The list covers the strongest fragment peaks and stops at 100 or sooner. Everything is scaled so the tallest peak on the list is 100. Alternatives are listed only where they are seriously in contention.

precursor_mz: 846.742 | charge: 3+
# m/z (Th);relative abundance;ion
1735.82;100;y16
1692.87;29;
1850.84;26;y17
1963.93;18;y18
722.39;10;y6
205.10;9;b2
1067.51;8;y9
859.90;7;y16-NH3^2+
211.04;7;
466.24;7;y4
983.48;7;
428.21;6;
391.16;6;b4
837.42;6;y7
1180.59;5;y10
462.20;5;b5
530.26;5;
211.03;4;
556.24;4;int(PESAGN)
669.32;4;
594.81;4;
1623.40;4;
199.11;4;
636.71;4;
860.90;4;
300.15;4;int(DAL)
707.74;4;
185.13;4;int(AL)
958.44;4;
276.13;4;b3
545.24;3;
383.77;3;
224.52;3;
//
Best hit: FGADALLDPESAGNLTEDQKGYAR - firm
Elemental formula: C109H168N30O40 | Calculated mass: 2537.2034 Da | Explained intensity: 69% | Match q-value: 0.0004 | Protein: histidine kinase (NVIE_001570, A0A060HME2) | Position in protein: 421-444 | Species: Nitrososphaera viennensis | Observed mass: 2537.204 Da | Order not shown by the fragments: F1-G2, P9-N14, T16-E17, Q19-K20, G21-R24

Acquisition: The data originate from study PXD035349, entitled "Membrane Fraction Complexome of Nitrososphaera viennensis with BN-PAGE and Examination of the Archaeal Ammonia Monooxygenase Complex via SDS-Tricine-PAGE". This sample is of Nitrososphaera viennensis EN76 origin. Sample conditions: strain: EN76; material: membrane fraction; medium: freshwater medium with ammonium chloride and pyruvate; setting: continuous bioreactor culture; extract: n-dodecyl-beta-D-maltoside solubilised membrane proteins, gel bands. enzyme=trypsin. The instrument used was Q Exactive HF. These are deconvoluted peaks, so an ion of higher charge, the precursor included, can appear at its 1+ m/z.